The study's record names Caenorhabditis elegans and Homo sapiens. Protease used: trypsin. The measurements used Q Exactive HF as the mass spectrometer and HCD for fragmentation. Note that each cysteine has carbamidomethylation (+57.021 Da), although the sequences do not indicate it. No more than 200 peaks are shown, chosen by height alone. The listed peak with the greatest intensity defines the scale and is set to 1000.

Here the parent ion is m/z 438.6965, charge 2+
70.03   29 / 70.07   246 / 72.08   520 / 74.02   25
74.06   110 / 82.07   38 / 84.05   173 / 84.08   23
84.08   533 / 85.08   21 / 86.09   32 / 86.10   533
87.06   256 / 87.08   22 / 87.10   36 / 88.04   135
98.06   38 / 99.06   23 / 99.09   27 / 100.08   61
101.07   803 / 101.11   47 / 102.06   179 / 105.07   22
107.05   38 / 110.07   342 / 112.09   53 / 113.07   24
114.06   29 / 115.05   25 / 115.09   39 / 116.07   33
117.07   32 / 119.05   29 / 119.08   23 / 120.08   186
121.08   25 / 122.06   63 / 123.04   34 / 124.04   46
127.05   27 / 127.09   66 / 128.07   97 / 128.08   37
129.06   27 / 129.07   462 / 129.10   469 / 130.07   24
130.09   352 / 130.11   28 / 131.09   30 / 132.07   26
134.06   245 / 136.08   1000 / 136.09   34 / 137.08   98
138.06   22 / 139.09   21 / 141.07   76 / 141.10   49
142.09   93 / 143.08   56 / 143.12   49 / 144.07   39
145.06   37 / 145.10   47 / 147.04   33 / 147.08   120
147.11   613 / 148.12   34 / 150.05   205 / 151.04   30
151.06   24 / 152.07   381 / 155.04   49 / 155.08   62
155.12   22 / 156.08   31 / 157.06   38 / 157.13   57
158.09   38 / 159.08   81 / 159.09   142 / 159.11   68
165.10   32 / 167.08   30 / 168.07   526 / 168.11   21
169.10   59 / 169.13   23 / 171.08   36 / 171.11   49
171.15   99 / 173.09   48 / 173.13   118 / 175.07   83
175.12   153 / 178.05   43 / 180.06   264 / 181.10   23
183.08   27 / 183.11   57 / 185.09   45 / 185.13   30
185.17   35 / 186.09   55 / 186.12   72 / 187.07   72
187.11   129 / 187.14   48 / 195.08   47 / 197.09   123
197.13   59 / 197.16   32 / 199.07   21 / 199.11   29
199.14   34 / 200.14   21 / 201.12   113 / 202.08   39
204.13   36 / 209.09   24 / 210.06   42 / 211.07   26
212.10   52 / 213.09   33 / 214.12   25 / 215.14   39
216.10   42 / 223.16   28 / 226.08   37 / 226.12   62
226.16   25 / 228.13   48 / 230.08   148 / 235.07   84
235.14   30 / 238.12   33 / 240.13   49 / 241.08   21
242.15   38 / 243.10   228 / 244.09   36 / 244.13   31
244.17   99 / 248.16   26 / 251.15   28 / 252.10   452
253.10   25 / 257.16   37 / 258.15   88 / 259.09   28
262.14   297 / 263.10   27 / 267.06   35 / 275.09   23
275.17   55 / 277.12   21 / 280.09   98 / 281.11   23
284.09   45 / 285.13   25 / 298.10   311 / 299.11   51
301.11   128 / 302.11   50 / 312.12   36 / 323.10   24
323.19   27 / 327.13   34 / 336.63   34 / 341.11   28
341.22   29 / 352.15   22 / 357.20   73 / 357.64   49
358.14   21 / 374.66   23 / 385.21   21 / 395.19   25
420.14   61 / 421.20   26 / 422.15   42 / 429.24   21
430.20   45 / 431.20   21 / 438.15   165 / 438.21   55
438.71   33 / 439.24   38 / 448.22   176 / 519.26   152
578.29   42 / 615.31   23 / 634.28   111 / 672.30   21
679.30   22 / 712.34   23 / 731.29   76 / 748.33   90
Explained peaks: 84.08 = imm. K-17 | 85.08 = imm. K-17 iso1 | 87.06 = imm. N | 88.04 = imm. D | 101.07 = a2 | 101.11 = imm. K | 129.07 = b2 | 129.10 = y1-18 | 130.09 = y1-17 | 130.11 = y1-18 iso1 | 147.11 = y1 | 148.12 = y1 iso1 | 159.09 = imm. W | 226.08 = b3-17 | 244.13 = y2-18 | 262.14 = y2 | 301.11 = internal AND | 341.11 = b4-17 | 448.22 = y3 | 519.26 = y4 | 634.28 = y5 | 748.33 = y6
Best match: GANDAWDK 99%
Mods: none
Elemental formula: C37H53N11O14
Precursor error: +1.3 ppm
Explained intensity: 27%
Bond coverage: 6 of 7
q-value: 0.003
Source protein: V-type proton ATPase subunit C (vha-11, Q9XXU9)
Protein positions: 19-26
Observed mass: 875.378 Da